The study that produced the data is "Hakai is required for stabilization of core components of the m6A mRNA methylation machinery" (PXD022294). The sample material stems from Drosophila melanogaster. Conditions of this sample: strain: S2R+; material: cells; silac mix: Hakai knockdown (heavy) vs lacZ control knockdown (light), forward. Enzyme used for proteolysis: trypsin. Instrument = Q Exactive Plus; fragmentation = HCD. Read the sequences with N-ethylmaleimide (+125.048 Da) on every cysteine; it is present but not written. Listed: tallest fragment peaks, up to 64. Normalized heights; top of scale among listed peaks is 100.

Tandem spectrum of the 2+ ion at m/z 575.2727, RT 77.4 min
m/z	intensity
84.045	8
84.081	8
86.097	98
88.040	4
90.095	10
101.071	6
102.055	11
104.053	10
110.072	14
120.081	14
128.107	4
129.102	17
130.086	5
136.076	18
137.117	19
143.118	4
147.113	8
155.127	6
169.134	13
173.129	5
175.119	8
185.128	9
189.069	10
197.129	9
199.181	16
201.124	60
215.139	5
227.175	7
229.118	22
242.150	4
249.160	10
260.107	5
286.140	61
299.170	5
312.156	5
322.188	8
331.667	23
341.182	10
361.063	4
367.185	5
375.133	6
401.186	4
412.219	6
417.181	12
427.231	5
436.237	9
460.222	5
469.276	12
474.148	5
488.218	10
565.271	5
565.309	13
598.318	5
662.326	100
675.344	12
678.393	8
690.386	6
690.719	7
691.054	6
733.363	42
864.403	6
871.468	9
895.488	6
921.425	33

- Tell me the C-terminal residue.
  Residue: arginine (R).

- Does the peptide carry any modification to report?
  None to report.

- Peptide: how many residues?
  A total of 11 residues.

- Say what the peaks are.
  662.33	y6
86.10	L/I immonium
286.14	b3
201.12	a2
733.36	y7
921.43	y9
331.67	y6(2+)
229.12	b2
120.08	F immonium
417.18	b4
102.06	E immonium
189.07	int GM
488.22	b5
104.05	M immonium
175.12	y1
84.05	E-H2O immonium
322.19	y2
864.40	y8
367.19	y7(2+)
260.11	int GMA
565.27	y5
460.22	a5
88.04	a1

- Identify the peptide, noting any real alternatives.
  {"DLGMAPGGEFR": "high"}

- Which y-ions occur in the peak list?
  y1, y2, y5, y6, y7, y8 and y9.

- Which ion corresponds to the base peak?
  The peak at m/z 662.326 is assigned to y6, which represents the last 6 residues (PGGEFR), charge 1+.

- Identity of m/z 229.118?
  m/z 229.118 is assigned as b2, that is, the first 2 residues (DL), charge 1+.

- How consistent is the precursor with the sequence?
  The mass error is +2.1 ppm, as the calculated m/z is 575.2715.